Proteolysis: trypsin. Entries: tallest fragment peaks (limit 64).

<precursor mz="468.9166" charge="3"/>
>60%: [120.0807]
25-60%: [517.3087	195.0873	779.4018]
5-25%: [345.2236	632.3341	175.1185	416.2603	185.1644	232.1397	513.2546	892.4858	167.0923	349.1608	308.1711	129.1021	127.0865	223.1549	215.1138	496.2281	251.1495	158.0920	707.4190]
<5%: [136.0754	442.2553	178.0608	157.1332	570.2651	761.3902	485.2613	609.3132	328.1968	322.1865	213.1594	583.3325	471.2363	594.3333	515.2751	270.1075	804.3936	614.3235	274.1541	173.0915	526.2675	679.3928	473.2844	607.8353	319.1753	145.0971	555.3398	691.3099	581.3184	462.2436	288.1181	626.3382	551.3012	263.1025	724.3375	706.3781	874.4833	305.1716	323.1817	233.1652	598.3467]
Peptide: FK[Carbamyl]GHIFDTAIGR - leaning; or [Carbamyl]-FKGHIFDTAIGR - doubtful
These differ only in where the modification sits.
Species: Salpingoeca rosetta
Measured neutral mass: 1403.728 Da
Matched peaks (top candidate): y1+ at 175.1185, y2+ at 232.1397, y3+ at 345.2236, y4+ at 416.2603, y5+ at 517.3087, y6+ at 632.3341, y7+ at 779.4018, y8+ at 892.4858, y9++ at 515.2751, b2+ at 319.1753, b4+ at 513.2546, b5+ at 626.3382, y1-NH3+ at 158.0920, y2-NH3+ at 215.1138, y3-NH3+ at 328.1968, y6-H2O+ at 614.3235, y7-H2O+ at 761.3902, y8-H2O+ at 874.4833, b4-NH3+ at 496.2281, b5-NH3+ at 609.3132, a4+ at 485.2613, a5+ at 598.3467, TA-CO internal at 145.0971, GH-CO internal at 167.0923, TA internal at 173.0915, GH internal at 195.0873, HI-CO internal at 223.1549, HI internal at 251.1495, FD internal at 263.1025, DTA-H2O internal at 270.1075, DTA internal at 288.1181, GHI internal at 308.1711, F immonium at 120.0807